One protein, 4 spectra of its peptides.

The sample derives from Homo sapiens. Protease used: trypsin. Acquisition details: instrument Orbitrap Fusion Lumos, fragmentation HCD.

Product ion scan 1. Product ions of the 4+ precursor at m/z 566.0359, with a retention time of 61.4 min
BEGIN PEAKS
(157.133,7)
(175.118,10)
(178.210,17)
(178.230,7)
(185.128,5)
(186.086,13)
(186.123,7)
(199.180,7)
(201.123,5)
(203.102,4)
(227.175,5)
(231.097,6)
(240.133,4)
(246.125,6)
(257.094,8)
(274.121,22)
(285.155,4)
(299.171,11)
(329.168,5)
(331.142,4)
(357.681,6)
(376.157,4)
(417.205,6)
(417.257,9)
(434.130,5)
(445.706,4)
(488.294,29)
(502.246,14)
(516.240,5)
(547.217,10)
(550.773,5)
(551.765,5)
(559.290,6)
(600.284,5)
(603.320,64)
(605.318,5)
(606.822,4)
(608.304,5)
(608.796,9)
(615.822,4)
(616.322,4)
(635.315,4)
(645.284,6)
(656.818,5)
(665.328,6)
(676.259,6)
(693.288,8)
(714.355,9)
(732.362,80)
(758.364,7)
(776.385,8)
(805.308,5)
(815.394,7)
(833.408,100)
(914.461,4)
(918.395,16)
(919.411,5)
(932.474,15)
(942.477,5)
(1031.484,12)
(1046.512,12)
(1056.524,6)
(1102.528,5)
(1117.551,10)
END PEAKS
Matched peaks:
* 175.118 = y1 +R
* 417.257 = y2 +K(gg)
* 488.294 = y3 +A
* 603.320 = y4 +D
* 732.362 = y5 +E
* 833.408 = y6 +T
* 417.205 = y6²⁺
* 932.474 = y7 +V
* 1046.512 = y8 +N
* 1117.551 = y9 +A
* 559.290 = y9²⁺
* 615.822 = y10²⁺ +L
* 274.121 = b2 +LC(cam)
* 331.142 = b3 +G
* 547.217 = b5 +TD
* 676.259 = b6 +E
* 918.395 = b7 +K(gg)
* 1031.484 = b8 +I
* 516.240 = b8²⁺
* 608.304 = b10²⁺ +LA
* 665.328 = b11²⁺ +N
* 714.355 = y5-H2O
* 357.681 = y5-H2O²⁺
* 815.394 = y6-H2O
* 914.461 = y7-H2O
* 550.773 = y9-NH3²⁺
* 606.822 = y10-H2O²⁺
* 656.818 = b11-NH3²⁺
* 246.125 = a2
* 157.133 = int. LA-CO
* 185.128 = int. LA
* 186.086 = int. AN
* 199.180 = int. IL-CO
* 201.123 = int. VT
* 203.102 = int. TE-CO
* 227.175 = int. IL
* 231.097 = int. TE
* 285.155 = int. ANV
* 299.171 = int. LAN
* 434.130 = int. C(cam)GTD
* 616.322 = y10²⁺ 13C
Likeliest peptide: LC(cam)GTDEK(gg)ILANVTEDAK(gg)R (confidence 0.90)

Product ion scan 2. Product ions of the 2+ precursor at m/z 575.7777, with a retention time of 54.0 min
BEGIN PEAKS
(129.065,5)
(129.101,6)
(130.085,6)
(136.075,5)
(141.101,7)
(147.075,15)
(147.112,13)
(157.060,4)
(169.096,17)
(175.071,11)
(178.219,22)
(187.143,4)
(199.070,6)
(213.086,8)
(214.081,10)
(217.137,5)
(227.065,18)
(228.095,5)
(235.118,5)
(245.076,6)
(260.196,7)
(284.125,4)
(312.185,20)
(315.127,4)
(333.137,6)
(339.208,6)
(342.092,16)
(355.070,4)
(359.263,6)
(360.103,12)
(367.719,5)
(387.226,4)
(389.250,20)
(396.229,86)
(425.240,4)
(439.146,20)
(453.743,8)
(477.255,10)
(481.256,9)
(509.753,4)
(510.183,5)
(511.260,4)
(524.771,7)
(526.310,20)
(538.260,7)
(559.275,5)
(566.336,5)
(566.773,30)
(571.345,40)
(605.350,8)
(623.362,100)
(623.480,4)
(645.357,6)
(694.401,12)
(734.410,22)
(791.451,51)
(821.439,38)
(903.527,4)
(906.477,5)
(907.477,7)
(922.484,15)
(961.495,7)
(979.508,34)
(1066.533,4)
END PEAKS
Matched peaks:
* 147.112 = y1 +K
* 389.250 = y2 +K(gg)
* 526.310 = y3 +H
* 623.362 = y4 +P
* 312.185 = y4²⁺
* 694.401 = y5 +A
* 791.451 = y6 +P
* 396.229 = y6²⁺
* 906.477 = y7 +D
* 453.743 = y7²⁺
* 511.260 = y8²⁺ +D
* 245.076 = b2 +ED
* 360.103 = b3 +D
* 129.101 = y1-H2O
* 130.085 = y1-NH3
* 605.350 = y4-H2O
* 227.065 = b2-H2O
* 342.092 = b3-H2O
* 439.146 = b4-H2O
* 510.183 = b5-H2O
* 566.773 = prec-H2O²⁺
* 141.101 = int. PA-CO
* 169.096 = int. PA
* 213.086 = int. DP
* 235.118 = int. PH
* 284.125 = int. DPA
* 477.255 = int. PHK(gg)
Likeliest peptide: EDDPAPHK(gg)K (confidence 0.99)

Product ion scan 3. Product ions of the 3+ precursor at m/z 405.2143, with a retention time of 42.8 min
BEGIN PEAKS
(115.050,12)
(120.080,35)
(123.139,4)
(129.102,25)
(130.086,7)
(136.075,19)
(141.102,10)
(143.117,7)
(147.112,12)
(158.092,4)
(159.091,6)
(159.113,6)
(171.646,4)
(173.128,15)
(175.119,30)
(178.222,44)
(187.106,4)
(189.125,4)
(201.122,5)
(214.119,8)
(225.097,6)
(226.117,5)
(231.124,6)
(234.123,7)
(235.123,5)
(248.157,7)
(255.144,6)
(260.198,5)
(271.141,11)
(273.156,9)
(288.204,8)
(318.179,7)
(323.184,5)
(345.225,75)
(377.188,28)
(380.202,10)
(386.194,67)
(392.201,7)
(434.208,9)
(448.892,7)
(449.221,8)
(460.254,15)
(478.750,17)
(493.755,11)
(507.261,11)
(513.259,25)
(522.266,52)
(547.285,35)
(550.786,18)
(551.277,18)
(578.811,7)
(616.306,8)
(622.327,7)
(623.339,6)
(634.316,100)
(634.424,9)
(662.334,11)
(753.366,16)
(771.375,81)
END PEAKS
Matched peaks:
* 175.119 = y1 +R
* 288.204 = y2 +L
* 345.225 = y3 +G
* 460.254 = y4 +D
* 547.285 = y5 +S
* 634.316 = y6 +S
* 771.375 = y7 +H
* 386.194 = y7²⁺
* 507.261 = y8²⁺ +K(gg)
* 201.122 = b2 +LS
* 158.092 = y1-NH3
* 616.306 = y6-H2O
* 753.366 = y7-H2O
* 377.188 = y7-H2O²⁺
* 173.128 = a2
* 225.097 = int. HS
* 380.202 = int. K(gg)H
Likeliest peptide: LSK(gg)HSSDGLR (confidence 0.99)

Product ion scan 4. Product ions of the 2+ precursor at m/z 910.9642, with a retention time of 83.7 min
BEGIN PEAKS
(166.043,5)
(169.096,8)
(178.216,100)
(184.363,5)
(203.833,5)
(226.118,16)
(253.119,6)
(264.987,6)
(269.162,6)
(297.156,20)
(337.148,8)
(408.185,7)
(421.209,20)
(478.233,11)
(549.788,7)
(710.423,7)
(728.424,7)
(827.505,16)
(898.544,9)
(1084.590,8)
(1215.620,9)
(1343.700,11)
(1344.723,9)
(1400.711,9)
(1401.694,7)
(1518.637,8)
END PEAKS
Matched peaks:
* 253.119 = y2 +AY
* 421.209 = y4 +PA
* 478.233 = y5 +G
* 728.424 = b6
* 827.505 = b7 +V
* 898.544 = b8 +A
* 1084.590 = b10 +DA
* 1215.620 = b11 +M
* 1343.700 = b12 +Q
* 1400.711 = b13 +G
* 710.423 = b6-H2O
* 226.118 = int. GPA
* 297.156 = int. GPAA
Likeliest peptide: SLAK(gg)TIVADAMQGPAAY (confidence 0.99)

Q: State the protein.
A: E3 ubiquitin-protein ligase RNF213 (RNF213, Q63HN8).